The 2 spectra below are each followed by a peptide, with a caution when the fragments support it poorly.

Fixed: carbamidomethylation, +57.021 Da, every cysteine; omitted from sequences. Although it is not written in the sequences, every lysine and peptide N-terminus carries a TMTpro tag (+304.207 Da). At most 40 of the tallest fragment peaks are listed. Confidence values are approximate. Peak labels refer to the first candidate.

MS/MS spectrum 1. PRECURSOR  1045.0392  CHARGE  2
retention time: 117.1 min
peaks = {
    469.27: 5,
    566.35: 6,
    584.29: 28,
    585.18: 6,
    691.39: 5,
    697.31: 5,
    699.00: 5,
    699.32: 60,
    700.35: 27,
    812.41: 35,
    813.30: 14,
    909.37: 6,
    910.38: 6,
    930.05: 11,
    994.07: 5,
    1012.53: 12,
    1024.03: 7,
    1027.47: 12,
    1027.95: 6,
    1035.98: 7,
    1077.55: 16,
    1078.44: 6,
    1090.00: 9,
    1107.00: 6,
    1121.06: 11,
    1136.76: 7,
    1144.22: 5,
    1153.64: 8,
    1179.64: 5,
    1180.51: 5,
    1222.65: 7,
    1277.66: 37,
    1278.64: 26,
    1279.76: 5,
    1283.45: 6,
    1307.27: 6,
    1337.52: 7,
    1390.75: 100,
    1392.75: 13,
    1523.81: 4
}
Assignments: 699.32 [y6], 812.41 [y7 +I], 1012.53 [y9 +TV], 1077.55 [b7], 1277.66 [b9 +TV], 1390.75 [b10 +I]
What it could be:
1. GNEDIMITVIPEEIDP (prob. 60%)

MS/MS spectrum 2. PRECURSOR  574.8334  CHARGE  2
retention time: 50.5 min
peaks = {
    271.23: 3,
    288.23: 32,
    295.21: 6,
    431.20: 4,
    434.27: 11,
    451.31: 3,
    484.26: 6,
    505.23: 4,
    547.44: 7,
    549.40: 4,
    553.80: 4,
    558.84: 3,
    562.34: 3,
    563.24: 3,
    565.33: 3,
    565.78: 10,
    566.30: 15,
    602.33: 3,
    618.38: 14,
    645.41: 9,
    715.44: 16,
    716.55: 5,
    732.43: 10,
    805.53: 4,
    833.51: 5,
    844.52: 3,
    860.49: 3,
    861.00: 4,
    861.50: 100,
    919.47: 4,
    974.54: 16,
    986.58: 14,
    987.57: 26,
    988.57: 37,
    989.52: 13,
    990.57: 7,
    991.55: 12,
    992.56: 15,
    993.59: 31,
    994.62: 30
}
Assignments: 602.33 [y5], 715.44 [y6 +L], 434.27 [b1 +E], 618.38 [b3 +LA], 732.43 [b4 +N], 861.50 [b5 +E], 974.54 [b6 +L]
What it could be:
1. ELANELR (prob. 90%)
Molecular formula: C43[13C]7H86N12[15N]2O16 | Share of listed intensity explained: 34%

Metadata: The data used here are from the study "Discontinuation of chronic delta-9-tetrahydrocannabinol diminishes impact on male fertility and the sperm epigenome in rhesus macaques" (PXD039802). Sampled organism(s): Macaca mulatta. Adult male rhesus macaques consumed daily THC edibles with stepwise dose increases, then stopped THC; each animal served as its own control. Seminal fluid was sampled before THC, at moderate and heavy THC doses, and after discontinuation, and compared by TMT quantitative proteomics. Conditions of this sample: run type: fraction series; material: seminal fluid; mixed conditions: pre-THC, moderate THC, heavy THC and post-discontinuation samples plus pooled reference. Proteins were digested with trypsin. Spectra from Orbitrap Fusion.